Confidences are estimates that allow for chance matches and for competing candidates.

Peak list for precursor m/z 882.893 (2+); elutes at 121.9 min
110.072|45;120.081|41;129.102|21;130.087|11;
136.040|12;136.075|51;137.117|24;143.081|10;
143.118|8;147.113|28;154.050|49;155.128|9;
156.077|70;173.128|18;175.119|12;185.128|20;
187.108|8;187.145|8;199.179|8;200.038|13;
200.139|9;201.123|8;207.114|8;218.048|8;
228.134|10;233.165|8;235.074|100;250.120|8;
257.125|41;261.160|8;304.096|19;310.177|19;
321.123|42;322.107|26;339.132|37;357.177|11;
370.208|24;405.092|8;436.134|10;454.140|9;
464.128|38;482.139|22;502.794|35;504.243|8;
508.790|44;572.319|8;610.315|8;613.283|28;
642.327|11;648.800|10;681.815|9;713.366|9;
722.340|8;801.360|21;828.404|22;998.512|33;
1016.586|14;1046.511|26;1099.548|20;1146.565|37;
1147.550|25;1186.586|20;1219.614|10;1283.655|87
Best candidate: SM(+15.99)SC(+57.02)PSTGLTEDILTH
How sure: 0.99
Next best: nothing close
Calculated monoisotopic mass: 1763.7706 Da; Cleavages seen: 10 of 15; Measured neutral mass: 1763.771 Da; Order not fixed by the main ion series: S1-M2, G8-L9, T10-I13
Fragment annotation: 156.077 (y1), 257.125 (y2), 370.208 (y3), 828.404 (y7), 998.512 (y9), 1099.548 (y10), 1186.586 (y11), 1283.655 (y12), 642.327 (y12²⁺), 722.340 (y13²⁺), 235.074 (b2), 322.107 (b3), 482.139 (b4), 304.096 (b3-H2O), 464.128 (b4-H2O), 454.140 (a4), 110.072 (H immonium)

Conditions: Taxonomy: Homo sapiens. Conditions of this sample: material: formalin-fixed paraffin-embedded tumor tissue; clinical group: diffuse large B-cell lymphoma; mixed: patient tumor and super-SILAC cell line standard; extract: tryptic peptides, strong anion exchange fractionation. Fragment ions were generated by HCD.